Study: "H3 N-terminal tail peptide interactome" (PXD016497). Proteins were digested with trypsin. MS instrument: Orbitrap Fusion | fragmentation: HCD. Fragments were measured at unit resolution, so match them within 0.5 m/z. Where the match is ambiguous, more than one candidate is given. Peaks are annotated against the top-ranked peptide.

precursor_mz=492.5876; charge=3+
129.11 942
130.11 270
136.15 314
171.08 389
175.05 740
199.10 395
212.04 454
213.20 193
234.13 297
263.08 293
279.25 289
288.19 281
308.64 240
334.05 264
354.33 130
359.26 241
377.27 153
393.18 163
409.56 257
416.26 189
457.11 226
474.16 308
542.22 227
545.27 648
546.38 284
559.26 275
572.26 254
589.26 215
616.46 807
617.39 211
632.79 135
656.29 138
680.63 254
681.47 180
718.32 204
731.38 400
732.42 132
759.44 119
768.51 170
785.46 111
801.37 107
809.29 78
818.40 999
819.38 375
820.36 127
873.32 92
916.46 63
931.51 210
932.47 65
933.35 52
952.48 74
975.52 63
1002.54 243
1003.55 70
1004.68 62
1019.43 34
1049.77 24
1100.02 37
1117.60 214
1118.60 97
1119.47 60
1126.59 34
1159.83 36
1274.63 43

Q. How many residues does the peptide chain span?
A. Length: 13 residues.

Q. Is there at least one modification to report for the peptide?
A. No.

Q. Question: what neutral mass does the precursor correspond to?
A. 1474.741 Da, from (m/z − 1.00728) × 3.

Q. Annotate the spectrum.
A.
175.05  y1 +R
288.19  y2 +L
416.26  y3 +K
545.27  y4 +E
616.46  y5 +A
308.64  y5^2+
731.38  y6 +D
818.40  y7 +S
409.56  y7^2+
931.51  y8 +L
1002.54  y9 +A
1117.60  y10 +D
559.26  y10^2+
632.79  y11^2+ +F
212.04  b2 +PN
359.26  b3 +F
474.16  b4 +D
801.37  y7-NH3
457.11  b4-NH3 or b9-H2O^2+
546.38  y4 isotope
617.39  y5 isotope
732.42  y6 isotope
819.38  y7 isotope
932.47  y8 isotope
1003.55  y9 isotope
1118.60  y10 isotope

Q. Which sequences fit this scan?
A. PNFDALSDAEKLR
Chance of being right: 99%
Alternative assignments: none in contention

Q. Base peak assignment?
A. mz=818.40; ion=y7; description=the last 7 residues (SDAEKLR), charge 1+

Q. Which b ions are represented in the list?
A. b2, b3 and b4.

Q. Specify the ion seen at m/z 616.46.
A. The peak at m/z 616.46 is the ion y5, which here means the last 5 residues (AEKLR), charge 1+.